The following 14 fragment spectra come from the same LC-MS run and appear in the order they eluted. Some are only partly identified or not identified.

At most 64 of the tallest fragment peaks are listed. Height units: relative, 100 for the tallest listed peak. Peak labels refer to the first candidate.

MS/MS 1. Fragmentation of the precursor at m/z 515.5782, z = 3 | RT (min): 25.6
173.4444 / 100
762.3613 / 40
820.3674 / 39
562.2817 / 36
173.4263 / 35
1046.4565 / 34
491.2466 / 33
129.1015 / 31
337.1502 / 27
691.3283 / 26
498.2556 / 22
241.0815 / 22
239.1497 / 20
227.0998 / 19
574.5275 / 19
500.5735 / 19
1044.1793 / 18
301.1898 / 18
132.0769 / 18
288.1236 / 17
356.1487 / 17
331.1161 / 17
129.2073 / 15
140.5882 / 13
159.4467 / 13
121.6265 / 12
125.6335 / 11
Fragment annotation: 820.3674 y7, 562.2817 y5, 1046.4565 y9, 491.2466 y4, 129.1015 y1-H2O, 691.3283 y6
Top candidate: NQKQPEEEAENTK (90%)
Formula: C62H101N19O27
Mass error: +0.9 ppm
Share of listed intensity explained: 29%
Taxon: Mus musculus
Stretches of unproven order: N1-Q4, P5-E6, E10-K13

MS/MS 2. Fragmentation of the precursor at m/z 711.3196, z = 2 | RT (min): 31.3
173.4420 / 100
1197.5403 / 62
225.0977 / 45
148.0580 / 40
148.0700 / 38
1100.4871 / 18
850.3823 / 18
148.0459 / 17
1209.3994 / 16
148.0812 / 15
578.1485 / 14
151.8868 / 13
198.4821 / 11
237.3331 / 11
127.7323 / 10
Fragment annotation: 1197.5403 y11, 225.0977 b2, 1100.4871 y10, 850.3823 y8
Top candidate: SHPSYSSTSPSER (90%)
Formula: C58H88N18O24
Mass error: +1.9 ppm
Share of listed intensity explained: 34%
Taxon: Mus musculus
Stretches of unproven order: S1-H2, S4-Y5, S6-R13

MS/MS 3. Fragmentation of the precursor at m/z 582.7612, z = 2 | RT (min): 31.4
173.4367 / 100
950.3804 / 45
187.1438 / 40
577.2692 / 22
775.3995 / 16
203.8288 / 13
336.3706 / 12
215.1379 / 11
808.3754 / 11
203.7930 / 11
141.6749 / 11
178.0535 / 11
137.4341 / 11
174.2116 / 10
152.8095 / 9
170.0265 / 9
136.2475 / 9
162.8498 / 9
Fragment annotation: 950.3804 y9, 187.1438 a2, 577.2692 y6, 215.1379 b2
Top candidate: TLDEEGNSSGR (60%)

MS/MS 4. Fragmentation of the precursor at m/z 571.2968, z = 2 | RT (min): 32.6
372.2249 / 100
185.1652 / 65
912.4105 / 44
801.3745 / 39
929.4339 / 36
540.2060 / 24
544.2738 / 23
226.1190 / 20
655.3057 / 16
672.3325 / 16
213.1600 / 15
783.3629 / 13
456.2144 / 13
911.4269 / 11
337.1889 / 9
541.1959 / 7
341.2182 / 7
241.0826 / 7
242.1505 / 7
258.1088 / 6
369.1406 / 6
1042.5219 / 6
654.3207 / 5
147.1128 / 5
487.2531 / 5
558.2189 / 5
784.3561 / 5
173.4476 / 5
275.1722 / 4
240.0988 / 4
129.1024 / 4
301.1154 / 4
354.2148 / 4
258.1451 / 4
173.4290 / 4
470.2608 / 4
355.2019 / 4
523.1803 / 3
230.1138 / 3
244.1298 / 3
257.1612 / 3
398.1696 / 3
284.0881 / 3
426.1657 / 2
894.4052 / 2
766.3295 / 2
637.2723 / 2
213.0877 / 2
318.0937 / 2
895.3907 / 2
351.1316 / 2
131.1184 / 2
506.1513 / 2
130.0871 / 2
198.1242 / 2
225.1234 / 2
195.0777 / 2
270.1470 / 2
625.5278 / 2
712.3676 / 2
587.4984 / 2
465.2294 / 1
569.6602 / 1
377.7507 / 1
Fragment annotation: 372.2249 y3, 185.1652 a2, 912.4105 y8-NH3, 801.3745 y7, 929.4339 y8, 544.2738 y5, 226.1190 PQ internal, 655.3057 y6-NH3, 672.3325 y6, 213.1600 b2, 783.3629 y7-H2O, 456.2144 y8-H2O++, 911.4269 y8-H2O, 341.2182 b3, 242.1505 IQ internal, 258.1088 QE internal, 1042.5219 y9, 654.3207 y6-H2O, 147.1128 y1, 487.2531 y4, 784.3561 y7-NH3, 275.1722 y2, 240.0988 QE-H2O internal, 129.1024 y1-H2O, 301.1154 QGD internal, 354.2148 y3-H2O, 258.1451 y2-NH3, 470.2608 b4, 355.2019 y3-NH3, 230.1138 QE-CO internal, 257.1612 y2-H2O, 398.1696 QGDP internal, 213.0877 DP internal, 130.0871 y1-NH3, 198.1242 PQ-CO internal
Top candidate: VIQEQGDPQK (99%)
Formula: C48H80N14O18
Mass error: +1.4 ppm
Share of listed intensity explained: 82%
Taxon: Mus musculus
Stretches of unproven order: none

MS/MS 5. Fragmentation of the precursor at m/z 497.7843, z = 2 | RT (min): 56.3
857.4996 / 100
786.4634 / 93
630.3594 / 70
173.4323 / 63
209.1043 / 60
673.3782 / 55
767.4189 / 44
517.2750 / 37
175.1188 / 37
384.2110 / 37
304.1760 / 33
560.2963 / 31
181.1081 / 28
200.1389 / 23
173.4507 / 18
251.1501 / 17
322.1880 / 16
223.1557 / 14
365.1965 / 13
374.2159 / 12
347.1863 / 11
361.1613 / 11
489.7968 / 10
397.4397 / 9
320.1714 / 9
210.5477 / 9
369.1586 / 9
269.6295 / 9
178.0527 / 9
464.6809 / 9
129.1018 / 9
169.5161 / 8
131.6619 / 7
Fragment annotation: 857.4996 y7, 786.4634 y6, 209.1043 b2, 673.3782 y5, 175.1188 y1, 304.1760 b3-H2O, 560.2963 y4, 181.1081 a2, 322.1880 b3, 374.2159 y3
Top candidate: HALIWAQR (99%)
Formula: C46H71N15O10
Mass error: +3.2 ppm
Share of listed intensity explained: 50%
Taxon: Mus musculus
Stretches of unproven order: A6-Q7

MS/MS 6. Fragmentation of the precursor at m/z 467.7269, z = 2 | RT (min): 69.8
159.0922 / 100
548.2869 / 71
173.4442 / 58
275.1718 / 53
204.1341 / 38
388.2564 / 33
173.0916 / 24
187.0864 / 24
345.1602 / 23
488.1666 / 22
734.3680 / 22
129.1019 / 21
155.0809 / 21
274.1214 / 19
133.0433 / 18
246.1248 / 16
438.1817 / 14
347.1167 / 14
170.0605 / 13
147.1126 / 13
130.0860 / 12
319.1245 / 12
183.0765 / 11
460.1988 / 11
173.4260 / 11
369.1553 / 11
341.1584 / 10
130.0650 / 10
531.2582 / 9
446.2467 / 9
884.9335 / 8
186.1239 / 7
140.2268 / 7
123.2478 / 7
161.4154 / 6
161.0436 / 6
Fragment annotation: 159.0922 imm(W), 548.2869 y5, 275.1718 y3, 204.1341 y2, 388.2564 y4, 173.0916 a2, 345.1602 C(+57.02)LA internal, 734.3680 y6, 129.1019 y1-H2O, 274.1214 C(+57.02)L internal, 133.0433 imm(C(cam)), 347.1167 WC(+57.02) internal, 147.1126 y1, 130.0860 y1-NH3, 319.1245 WC(+57.02)-CO internal, 183.0765 b2-H2O, 460.1988 WC(+57.02)L internal, 369.1553 b3-H2O, 531.2582 y5-NH3, 186.1239 y2-H2O
Top candidate: EAWC(+57.02)LAGK (99%)
Formula: C41H63N11O12S
Mass error: +1.5 ppm
Share of listed intensity explained: 68%
Taxon: Mus musculus
Stretches of unproven order: E1-A2

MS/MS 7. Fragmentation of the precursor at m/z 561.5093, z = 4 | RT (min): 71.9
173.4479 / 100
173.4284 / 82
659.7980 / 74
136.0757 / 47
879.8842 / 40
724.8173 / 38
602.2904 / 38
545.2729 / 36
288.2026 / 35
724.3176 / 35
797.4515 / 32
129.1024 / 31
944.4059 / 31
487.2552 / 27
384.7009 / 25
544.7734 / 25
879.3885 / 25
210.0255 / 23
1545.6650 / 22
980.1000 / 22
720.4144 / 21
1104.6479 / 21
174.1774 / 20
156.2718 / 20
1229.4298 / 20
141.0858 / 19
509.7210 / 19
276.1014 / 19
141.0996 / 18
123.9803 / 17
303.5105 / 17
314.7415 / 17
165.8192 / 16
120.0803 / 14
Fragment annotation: 659.7980 y11++, 136.0757 imm(Y), 879.8842 y14++ isotope, 724.8173 y12++ isotope, 602.2904 y10++, 288.2026 y2, 724.3176 y12++, 487.2552 y8++, 544.7734 y9++, 879.3885 y14++, 120.0803 imm(F)
Top candidate: LDKEFYEDDDRAEAEEIR (90%)
Formula: C95H143N25O38
Mass error: +2.5 ppm
Share of listed intensity explained: 38%
Taxon: Mus musculus
Stretches of unproven order: L1-E4, F5-Y6, R11-E16, I17-R18

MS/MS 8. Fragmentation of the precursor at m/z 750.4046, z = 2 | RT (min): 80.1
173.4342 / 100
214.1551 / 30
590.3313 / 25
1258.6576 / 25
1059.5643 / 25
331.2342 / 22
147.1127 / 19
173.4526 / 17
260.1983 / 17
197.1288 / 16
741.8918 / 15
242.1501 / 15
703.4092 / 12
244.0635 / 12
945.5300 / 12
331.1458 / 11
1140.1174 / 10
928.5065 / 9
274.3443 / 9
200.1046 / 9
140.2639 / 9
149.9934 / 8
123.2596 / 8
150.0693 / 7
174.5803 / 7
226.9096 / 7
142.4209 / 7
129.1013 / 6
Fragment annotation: 214.1551 a2, 590.3313 y5, 1258.6576 y11, 1059.5643 y9, 331.2342 y3, 147.1127 y1, 260.1983 y2, 741.8918 prec-NH3++, 242.1501 b2, 703.4092 y6, 945.5300 y8, 331.1458 C(+57.02)VA internal, 200.1046 AQ internal, 129.1013 y1-H2O
Top candidate: QLAQNNQLC(+57.02)VALK (99%)
Formula: C63H110N20O20S
Mass error: +1.4 ppm
Share of listed intensity explained: 51%
Taxon: Mus musculus
Stretches of unproven order: Q1-L2, A3-Q4, N6-Q7, C9-V10

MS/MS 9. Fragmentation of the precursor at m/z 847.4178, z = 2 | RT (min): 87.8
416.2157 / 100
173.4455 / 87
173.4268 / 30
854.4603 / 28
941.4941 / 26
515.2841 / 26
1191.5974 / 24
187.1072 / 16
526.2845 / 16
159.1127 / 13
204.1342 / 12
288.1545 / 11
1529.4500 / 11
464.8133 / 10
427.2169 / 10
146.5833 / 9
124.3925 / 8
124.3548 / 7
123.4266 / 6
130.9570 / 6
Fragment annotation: 416.2157 y4, 854.4603 y8, 941.4941 y9, 515.2841 y5, 1191.5974 y11, 187.1072 b2, 159.1127 a2, 204.1342 y2, 288.1545 b3, 427.2169 SPLE internal
Top candidate: SVTSQSYSPLEVPDGK (99%)
Formula: C73H116N18O28
Mass error: +0.2 ppm
Share of listed intensity explained: 58%
Taxon: Mus musculus
Stretches of unproven order: S1-V2, S4-Q5, S6-Y7, P9-E11, P13-D14, G15-K16

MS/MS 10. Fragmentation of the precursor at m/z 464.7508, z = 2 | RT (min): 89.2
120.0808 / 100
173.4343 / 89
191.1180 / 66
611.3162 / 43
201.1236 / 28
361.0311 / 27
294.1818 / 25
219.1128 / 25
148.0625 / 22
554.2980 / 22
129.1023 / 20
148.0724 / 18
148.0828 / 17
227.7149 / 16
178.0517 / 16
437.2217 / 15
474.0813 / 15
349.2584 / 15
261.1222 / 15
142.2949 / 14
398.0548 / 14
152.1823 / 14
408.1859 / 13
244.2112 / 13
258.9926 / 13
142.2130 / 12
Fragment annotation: 120.0808 imm(F), 191.1180 a2, 611.3162 y5, 294.1818 y2, 219.1128 b2, 554.2980 y4, 129.1023 y1-H2O, 261.1222 PY internal
Top candidate: AFVGPYFK (98%)
Formula: C48H65N9O10
Mass error: +1.7 ppm
Share of listed intensity explained: 46%
Taxon: Mus musculus
Stretches of unproven order: A1-F2, P5-Y6, F7-K8

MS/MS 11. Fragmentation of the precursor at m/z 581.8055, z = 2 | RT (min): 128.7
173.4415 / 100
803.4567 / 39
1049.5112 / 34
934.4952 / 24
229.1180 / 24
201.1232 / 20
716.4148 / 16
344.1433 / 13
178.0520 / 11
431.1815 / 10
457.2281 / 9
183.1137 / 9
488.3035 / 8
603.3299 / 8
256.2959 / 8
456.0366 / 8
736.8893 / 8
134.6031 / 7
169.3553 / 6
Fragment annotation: 803.4567 y7, 1049.5112 y9, 934.4952 y8, 229.1180 b2, 201.1232 a2, 716.4148 y6, 344.1433 LDD internal, 457.2281 LDDI internal, 488.3035 y4, 603.3299 y5
Top candidate: IDMSLDDIIK (99%)
Formula: C50H87N11O18S
Mass error: +1.1 ppm
Share of listed intensity explained: 54%
Taxon: Mus musculus
Stretches of unproven order: D7-K10

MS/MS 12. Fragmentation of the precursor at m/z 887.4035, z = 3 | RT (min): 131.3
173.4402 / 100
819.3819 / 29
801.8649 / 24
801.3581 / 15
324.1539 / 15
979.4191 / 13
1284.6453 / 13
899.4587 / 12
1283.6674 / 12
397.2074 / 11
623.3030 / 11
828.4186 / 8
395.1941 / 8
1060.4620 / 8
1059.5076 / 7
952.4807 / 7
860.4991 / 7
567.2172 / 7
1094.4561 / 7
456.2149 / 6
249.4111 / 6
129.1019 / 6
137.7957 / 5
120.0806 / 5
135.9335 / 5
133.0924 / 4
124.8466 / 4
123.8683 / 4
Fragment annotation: 819.3819 y7, 801.8649 y14++ isotope, 801.3581 y14++, 324.1539 PPE internal, 979.4191 y8, 899.4587 b8, 623.3030 PPEALD internal, 828.4186 b7, 395.1941 PPEA internal, 1059.5076 b9, 1094.4561 y9, 129.1019 y1-H2O
Top candidate: IGEWQTLAC(+57.02)PPEALDC(+57.02)PAC(+57.02)C(+57.02)LAK (90%)
Formula: C113H178N30O36S4
Mass error: -0.6 ppm
Share of listed intensity explained: 43%
Taxon: Mus musculus
Stretches of unproven order: I1-L7, P10-L14, P17-K23

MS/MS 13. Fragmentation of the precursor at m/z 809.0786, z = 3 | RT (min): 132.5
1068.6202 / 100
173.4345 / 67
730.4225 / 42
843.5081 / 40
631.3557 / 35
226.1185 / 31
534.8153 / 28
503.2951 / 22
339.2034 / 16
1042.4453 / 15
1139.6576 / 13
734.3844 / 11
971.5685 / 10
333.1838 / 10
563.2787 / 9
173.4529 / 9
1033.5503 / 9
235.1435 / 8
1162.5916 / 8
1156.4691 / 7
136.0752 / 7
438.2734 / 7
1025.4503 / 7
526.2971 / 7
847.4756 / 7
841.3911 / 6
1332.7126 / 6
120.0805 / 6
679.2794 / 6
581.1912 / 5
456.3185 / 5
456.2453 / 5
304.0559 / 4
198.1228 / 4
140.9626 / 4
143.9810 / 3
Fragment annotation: 1068.6202 y10, 730.4225 y7, 843.5081 y8, 631.3557 y6, 226.1185 PQ internal, 534.8153 y10++, 503.2951 y5, 339.2034 PQL internal, 1042.4453 b9, 1139.6576 y11, 971.5685 y9, 563.2787 b5, 235.1435 a2, 1156.4691 b10-NH3, 136.0752 imm(Y), 438.2734 PQLV internal, 526.2971 y10-NH3++, 198.1228 PQ-CO internal
Top candidate: VYTQAYNSDMLAPQLVQGLASR (90%)
Formula: C106H169N29O34S
Mass error: +1.3 ppm
Share of listed intensity explained: 70%
Stretches of unproven order: V1-A5, Y6-D9, M10-L11, G18-R22
Looks chimeric with: TGQGLEWIGEIYPR (2+, m/z 809.92): 734.3844 y6, 847.4756 y7, 1033.5503 y8, 1162.5916 y9

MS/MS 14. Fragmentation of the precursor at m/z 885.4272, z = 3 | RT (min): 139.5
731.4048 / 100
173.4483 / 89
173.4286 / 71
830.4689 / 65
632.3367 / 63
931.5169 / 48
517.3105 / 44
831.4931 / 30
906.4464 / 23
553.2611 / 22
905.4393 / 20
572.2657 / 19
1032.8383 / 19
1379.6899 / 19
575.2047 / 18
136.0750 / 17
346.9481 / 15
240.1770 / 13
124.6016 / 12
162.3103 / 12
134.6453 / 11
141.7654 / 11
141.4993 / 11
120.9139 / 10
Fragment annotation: 731.4048 y7, 830.4689 y8, 632.3367 y6, 931.5169 y9, 517.3105 y5, 905.4393 b9, 136.0750 imm(Y)
Top candidate: YGISNLDAAIEGASDDMTVVDAASLR (60%)

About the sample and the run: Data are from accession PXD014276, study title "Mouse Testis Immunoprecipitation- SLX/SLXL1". Source species: Mus musculus. Conditions of this sample: material: testis lysate; treatment: SLX/SLXL1 antibody immunoprecipitation. Enzyme used for proteolysis: trypsin. Fragmentation method: HCD.